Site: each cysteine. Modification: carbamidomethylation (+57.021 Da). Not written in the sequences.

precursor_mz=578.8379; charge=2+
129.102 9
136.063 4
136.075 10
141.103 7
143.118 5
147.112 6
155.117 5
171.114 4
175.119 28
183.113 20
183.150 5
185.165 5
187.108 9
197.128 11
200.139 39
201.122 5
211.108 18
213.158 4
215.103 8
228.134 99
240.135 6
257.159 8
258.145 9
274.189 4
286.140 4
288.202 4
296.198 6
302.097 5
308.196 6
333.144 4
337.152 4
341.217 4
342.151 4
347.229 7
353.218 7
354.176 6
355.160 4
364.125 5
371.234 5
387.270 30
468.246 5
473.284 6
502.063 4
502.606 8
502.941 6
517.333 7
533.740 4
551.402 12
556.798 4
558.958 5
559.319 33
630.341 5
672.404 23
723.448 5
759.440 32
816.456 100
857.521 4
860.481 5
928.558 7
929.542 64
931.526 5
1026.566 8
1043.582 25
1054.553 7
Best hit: INLGSLGDIVR - 99%
Mods: none | Share of listed intensity explained: 70% | Species: Cupriavidus metallidurans | Termini: one end was not made by the enzyme | Residues whose order the peaks leave open: G7-D8
Ion assignments:
143.118 int(LG-CO)
171.114 int(LG)
175.119 y1+
183.113 int(SL-H2O)
185.165 int(IV-CO)
200.139 a2+
201.122 int(SL)
211.108 b2-NH3+
213.158 int(IV)
228.134 b2+
240.135 int(LGS-H2O)
257.159 y2-NH3+
258.145 int(LGS)
274.189 y2+
286.140 int(LGD)
341.217 b3+
387.270 y3+
468.246 b5-NH3+
559.319 y5+
672.404 y6+
759.440 y7+
816.456 y8+
929.542 y9+
1043.582 y10+

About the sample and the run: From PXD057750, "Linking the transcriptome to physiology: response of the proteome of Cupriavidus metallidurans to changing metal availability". The sample under study is from Cupriavidus metallidurans CH34. Sample conditions: medium: Tris-buffered mineral salt medium with sodium gluconate. The proteins underwent trypsin digestion. The spectra come from Orbitrap Exploris 480, and fragmentation was by HCD.